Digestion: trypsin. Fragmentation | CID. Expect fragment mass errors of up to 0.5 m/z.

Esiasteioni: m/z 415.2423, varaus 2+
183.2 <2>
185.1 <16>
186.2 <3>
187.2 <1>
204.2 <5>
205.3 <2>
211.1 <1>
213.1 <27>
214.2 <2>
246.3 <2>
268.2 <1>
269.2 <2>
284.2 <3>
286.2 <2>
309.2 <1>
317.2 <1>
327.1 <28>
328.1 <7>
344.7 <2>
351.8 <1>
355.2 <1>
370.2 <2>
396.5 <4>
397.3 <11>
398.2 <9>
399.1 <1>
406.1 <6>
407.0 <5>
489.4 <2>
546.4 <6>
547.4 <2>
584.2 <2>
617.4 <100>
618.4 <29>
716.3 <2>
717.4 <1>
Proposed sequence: IVAGGGEVK (prob. 0.99)
Modifications: none
Formula: C36H64N10O12
Calculated mass: 828.4705 Da
Mass error: -0.6 ppm
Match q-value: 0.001
Protein: Phosphoribosylformylglycinamidine synthase (SAMN02745229_03150, A0A1M6BFQ8)
Protein positions: 745-753
Taxon: Butyrivibrio fibrisolvens
Neutral mass: 828.470 Da
Fragment annotation: 185.1 [a2], 213.1 [b2], 246.3 [y2], 284.2 [b3], 370.2 [a5], 489.4 [y5], 546.4 [y6], 547.4 [y6 13C], 584.2 [b7], 617.4 [y7], 618.4 [y7 13C]